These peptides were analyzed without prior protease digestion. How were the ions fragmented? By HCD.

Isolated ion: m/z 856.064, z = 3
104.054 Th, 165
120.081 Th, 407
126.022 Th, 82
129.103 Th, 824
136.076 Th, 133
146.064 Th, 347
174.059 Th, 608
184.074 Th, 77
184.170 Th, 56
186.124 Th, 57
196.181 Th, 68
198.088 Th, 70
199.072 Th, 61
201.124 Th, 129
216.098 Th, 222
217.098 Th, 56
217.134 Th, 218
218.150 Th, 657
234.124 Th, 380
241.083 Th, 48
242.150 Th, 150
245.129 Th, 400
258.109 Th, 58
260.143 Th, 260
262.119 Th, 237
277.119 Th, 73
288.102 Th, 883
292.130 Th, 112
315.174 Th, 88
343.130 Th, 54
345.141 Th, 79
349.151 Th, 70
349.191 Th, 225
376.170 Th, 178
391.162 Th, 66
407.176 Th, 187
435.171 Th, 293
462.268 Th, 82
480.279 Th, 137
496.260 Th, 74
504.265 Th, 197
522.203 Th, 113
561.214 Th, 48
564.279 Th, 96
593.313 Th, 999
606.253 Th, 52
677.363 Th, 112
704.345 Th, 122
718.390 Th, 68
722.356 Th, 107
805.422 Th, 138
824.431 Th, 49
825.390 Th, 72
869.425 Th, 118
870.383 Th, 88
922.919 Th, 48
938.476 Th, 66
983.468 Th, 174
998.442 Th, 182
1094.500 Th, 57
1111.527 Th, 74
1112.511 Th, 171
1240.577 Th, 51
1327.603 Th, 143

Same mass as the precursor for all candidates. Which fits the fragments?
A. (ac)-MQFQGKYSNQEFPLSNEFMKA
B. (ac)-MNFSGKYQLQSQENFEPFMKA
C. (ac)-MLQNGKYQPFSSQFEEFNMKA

B; (ac)-MNFSGKYQLQSQENFEPFMKA.

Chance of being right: 99%
Fragment assignments: 104.05 = immonium M | 120.08 = immonium F | 136.08 = immonium Y | 146.06 = a1 | 174.06 = b1 | 186.12 = int. GK | 198.09 = int. QS-H2O | 201.12 = y2-NH3 | 216.10 = int. QS | 217.13 = int. PF-CO | 218.15 = y2 | 234.12 = int. NF-CO | 242.15 = int. QL | 245.13 = int. PF | 258.11 = int. QE | 260.14 = int. MK | 262.12 = int. NF | 277.12 = int. FE | 288.10 = b2 | 292.13 = int. YQ | 345.14 = int. SQE | 349.15 = int. NFS | 349.19 = y3 | 376.17 = int. PFM | 391.16 = int. ENF | 407.18 = a3 | 435.17 = b3 | 496.26 = y4 | 504.27 = int. PFMK | 522.20 = b4 | 561.21 = b5-H2O | 593.31 = y5 | 704.35 = y6-H2O | 722.36 = y6 | 869.43 = y7 | 870.38 = b7 | 922.92 = b15^2 | 983.47 = y8 | 998.44 = b8 | 1094.50 = b9-NH3 | 1111.53 = b9 | 1112.51 = y9 | 1240.58 = y10 | 1327.60 = y11